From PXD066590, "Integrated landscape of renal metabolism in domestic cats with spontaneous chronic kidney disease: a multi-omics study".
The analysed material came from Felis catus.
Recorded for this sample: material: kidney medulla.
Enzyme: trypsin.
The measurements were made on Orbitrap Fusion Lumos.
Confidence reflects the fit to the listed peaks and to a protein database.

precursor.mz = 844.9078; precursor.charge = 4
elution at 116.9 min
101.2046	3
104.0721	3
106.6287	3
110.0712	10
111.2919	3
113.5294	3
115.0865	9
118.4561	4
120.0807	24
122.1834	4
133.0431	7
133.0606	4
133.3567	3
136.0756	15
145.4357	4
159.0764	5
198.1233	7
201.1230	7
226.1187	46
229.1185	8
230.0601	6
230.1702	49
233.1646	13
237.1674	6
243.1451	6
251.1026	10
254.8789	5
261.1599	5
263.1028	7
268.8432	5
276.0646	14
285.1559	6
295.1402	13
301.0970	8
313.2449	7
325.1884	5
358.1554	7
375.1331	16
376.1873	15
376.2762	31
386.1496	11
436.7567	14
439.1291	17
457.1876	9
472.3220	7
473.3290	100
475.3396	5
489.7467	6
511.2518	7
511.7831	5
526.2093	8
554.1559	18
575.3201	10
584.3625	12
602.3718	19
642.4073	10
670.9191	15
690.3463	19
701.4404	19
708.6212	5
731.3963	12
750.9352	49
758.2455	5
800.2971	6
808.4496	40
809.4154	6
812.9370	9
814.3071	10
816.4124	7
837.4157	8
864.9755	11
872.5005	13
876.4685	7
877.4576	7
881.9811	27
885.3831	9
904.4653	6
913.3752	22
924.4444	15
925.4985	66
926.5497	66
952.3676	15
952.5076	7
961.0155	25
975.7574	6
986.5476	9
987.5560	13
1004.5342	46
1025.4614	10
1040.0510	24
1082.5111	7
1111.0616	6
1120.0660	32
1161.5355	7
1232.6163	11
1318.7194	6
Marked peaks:
376.2762	y1 +K(+229.16)
473.3290	y2 +P
237.1674	y2++
602.3718	y3 +E
701.4404	y4 +V
926.5497	y6 +PQ
642.4073	y7++ +K(+229.16)
670.9191	y8++ +G
750.9352	y9++ +C(+57.02)
808.4496	y10++ +D
881.9811	y11++ +F
925.4985	y12++ +S
961.0155	y13++ +A
1004.5342	y14++ +S
1040.0510	y15++ +A
1120.0660	y16++ +C(+57.02)
1232.6163	y18++ +PQ
261.1599	b2 +LF
376.1873	b3 +D
814.3071	b6 +YC(+57.02)D
913.3752	b7 +V
584.3625	y3-H2O
952.5076	y13-NH3++
1111.0616	y16-H2O++
233.1646	a2
885.3831	a7
159.0764	internal AS
198.1233	internal PQ-CO
201.1230	internal VE-CO
226.1187	internal PQ
229.1185	internal VE
263.1028	internal FD
276.0646	internal C(+57.02)D
325.1884	internal VPQ
375.1331	internal C(+57.02)DV
386.1496	internal PQC(+57.02)
439.1291	internal DYC(+57.02)
457.1876	internal PQC(+57.02)A
554.1559	internal DYC(+57.02)D
575.3201	internal C(+57.02)GK(+229.16)
690.3463	internal DC(+57.02)GK(+229.16)
120.0807	imm(F)
133.0431	imm(C(cam))
136.0756	imm(Y)
230.1702	intact tag
Match: LFDYC(+57.02)DVPQC(+57.02)ASASFDC(+57.02)GK(+229.16)PQVEPK(+229.16)
Certainty: 99%
Could also be: none
Modified residues: carbamidomethylation on C5, carbamidomethylation on C10, carbamidomethylation on C17, a TMT 6/10/11-plex tag on K19 and a TMT 6/10/11-plex tag on K25
Elemental formula: C142[13C]8H228N34[15N]2O46S3
Calculated mass: 3375.5980 Da
Protein match: Plasminogen (PLG, A0ABI7ZLQ3)
Position in protein: 553-577
Species: Felis catus
Precursor neutral mass: 3375.602 Da
Residues whose order the peaks leave open: L1-F2, Y4-D6, P8-Q9, P20-Q21